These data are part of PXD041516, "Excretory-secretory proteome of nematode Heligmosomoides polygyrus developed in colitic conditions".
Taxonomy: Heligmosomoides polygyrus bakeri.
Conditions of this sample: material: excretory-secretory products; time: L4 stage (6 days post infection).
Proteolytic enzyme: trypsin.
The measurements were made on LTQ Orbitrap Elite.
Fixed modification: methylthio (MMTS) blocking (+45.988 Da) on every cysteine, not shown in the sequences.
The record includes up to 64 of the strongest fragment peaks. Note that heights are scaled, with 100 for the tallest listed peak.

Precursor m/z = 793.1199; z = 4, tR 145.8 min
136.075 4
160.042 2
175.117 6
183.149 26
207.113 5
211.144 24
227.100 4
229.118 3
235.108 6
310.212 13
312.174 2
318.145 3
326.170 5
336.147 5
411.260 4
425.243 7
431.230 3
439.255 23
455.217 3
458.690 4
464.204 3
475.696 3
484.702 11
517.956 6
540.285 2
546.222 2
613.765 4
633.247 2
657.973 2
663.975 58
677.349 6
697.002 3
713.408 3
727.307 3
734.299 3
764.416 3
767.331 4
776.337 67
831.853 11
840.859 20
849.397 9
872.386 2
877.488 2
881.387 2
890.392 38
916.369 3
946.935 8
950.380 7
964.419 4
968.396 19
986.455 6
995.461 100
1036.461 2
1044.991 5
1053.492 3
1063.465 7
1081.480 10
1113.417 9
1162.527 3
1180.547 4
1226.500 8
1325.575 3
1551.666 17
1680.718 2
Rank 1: YATICQANGLVPIVEPEVLCDGDHDLHR 0.99
PTMs: only the fixed ones
Molecular formula: C135H213N37O43S4
Intensity explained: 87%
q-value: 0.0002
From protein: Fructose-bisphosphate aldolase (HPBE_LOCUS19354, A0A3P8F538)
Residues: 152-179
Taxon: Heligmosomoides polygyrus
Precursor neutral mass: 3168.450 Da
Residues whose order the peaks leave open: Y1-A2, T3-G9, P16-E17, G22-D23, D25-L26
Labelled peaks:
- y17++, 995.461
- y13++, 776.337
- y17+++, 663.975
- y15++, 890.392
- int. PI-CO, 183.149
- int. PI, 211.144
- int. PIVE, 439.255
- y14++, 840.859
- b9, 968.396
- y13, 1551.666
- int. LVP, 310.212
- y14-H2O++, 831.853
- b10, 1081.480
- y9, 1113.417
- y7, 849.397
- y16++, 946.935
- y10, 1226.500
- b9-H2O, 950.380
- b10-H2O, 1063.465
- y5, 677.349
- b2, 235.108
- y17-H2O++, 986.455
- y1, 175.117
- y18++, 1044.991
- int. VEP, 326.170
- a2, 207.113
- b11, 1180.547
- y8, 964.419
- y13-H2O++, 767.331
- immonium Y, 136.075
- b11-H2O, 1162.527
- int. VE, 229.118
- y18+++, 697.002
- a10, 1053.492
- b4-H2O, 431.230
- b3-H2O, 318.145
- y11, 1325.575
- y14, 1680.718
- y2, 312.174
- y4, 540.285
- y15-H2O++, 881.387